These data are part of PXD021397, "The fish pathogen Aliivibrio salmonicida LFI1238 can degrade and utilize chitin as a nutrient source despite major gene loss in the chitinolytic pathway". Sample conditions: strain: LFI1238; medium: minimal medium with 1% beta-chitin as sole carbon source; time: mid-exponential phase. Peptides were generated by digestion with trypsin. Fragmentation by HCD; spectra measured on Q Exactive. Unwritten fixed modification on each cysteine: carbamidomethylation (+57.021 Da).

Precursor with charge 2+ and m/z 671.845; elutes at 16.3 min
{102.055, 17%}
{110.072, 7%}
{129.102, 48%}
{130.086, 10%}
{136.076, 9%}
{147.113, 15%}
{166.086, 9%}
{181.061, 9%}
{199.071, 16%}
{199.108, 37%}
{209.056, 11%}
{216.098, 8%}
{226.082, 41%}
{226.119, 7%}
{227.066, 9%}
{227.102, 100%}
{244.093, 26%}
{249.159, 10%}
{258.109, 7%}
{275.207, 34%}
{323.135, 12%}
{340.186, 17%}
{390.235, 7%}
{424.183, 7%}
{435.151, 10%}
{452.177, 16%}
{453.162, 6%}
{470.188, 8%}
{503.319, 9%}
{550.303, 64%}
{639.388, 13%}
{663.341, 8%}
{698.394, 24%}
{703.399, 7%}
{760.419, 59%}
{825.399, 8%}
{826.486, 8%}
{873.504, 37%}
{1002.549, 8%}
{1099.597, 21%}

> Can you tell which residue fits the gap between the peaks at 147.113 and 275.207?
Here the gap is 128.094, a match for lysine (K) with its residue mass of 128.095.

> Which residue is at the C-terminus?
Lysine (K)

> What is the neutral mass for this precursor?
1341.675 Da [(m/z − 1.00728) × 2].

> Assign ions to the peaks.
227.102 -> int. PE | 550.303 -> y10^2+ | 760.419 -> y7 | 129.102 -> y1-18 | 226.082 -> b2-18 | 873.504 -> y8 | 199.108 -> int. PE-28 | 275.207 -> y2 | 244.093 -> b2 | 1099.597 -> y10 | 340.186 -> int. PEI | 102.055 -> a1 | 452.177 -> b4-18 | 147.113 -> y1 | 323.135 -> b3-18 | 130.086 -> y1-17 | 503.319 -> y4 | 227.066 -> b2-17 | 1002.549 -> y9 | 216.098 -> a2 | 470.188 -> b4 | 258.109 -> int. GAE | 703.399 -> y6 | 390.235 -> y3 | 453.162 -> b4-17

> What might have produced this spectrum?
ENPEIGAELDKK (99%)

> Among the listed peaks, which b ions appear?
b2 and b4.

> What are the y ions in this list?
y1, y2, y3, y4, y6, y7, y8, y9 and y10.